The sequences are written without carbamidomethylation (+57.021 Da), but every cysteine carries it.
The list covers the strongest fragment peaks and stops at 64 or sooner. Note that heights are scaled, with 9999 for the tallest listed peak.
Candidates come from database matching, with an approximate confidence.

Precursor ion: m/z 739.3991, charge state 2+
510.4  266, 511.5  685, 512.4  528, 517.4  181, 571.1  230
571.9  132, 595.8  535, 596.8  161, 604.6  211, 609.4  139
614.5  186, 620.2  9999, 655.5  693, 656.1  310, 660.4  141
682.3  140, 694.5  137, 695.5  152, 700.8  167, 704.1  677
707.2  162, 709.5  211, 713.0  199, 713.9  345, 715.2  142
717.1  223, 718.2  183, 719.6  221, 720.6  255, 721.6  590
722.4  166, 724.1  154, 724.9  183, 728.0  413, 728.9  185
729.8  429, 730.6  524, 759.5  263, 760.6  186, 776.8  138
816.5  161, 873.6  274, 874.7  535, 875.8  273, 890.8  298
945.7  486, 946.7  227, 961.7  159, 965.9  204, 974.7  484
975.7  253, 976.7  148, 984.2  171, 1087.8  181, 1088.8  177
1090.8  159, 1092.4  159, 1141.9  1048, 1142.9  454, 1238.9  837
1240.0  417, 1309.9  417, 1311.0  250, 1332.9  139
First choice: APAPPVADLEEGLAK (prob. 0.99)
Modifications: none; Molecular formula: C66H108N16O22; Calculated monoisotopic mass: 1476.7824 Da; Matched intensity: 59%; Cleavages seen: 7 of 14; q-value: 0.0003; Protein match: BAHD family acyltransferase, clade IV (BAHDd3, D8T6W7); Residues: 47-61; Residues the ladder does not order: P5-V6, L9-K15
Assigned peaks: {"604.6": "b7", "620.2": "y12 2+", "704.1": "y14 2+", "719.6": "b8", "730.6": "precursor-H2O 2+", "759.5": "y7", "874.7": "y8", "875.8": "y8 isotope", "945.7": "y9", "946.7": "y9 isotope", "1141.9": "y11", "1142.9": "y11 isotope", "1238.9": "y12", "1240.0": "y12 isotope", "1309.9": "y13", "1311.0": "y13 isotope"}

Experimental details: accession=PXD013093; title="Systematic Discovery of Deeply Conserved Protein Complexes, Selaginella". Sample source (organism): Selaginella moellendorffii. Experimental condition: run type: fraction series; material: green tissue; extract: native protein extract, size exclusion chromatography; fraction: SEC fraction 30. The protein sample was treated with trypsin for digestion. Measured on Orbitrap Fusion Lumos. Fragment m/z values are accurate only to about 0.5.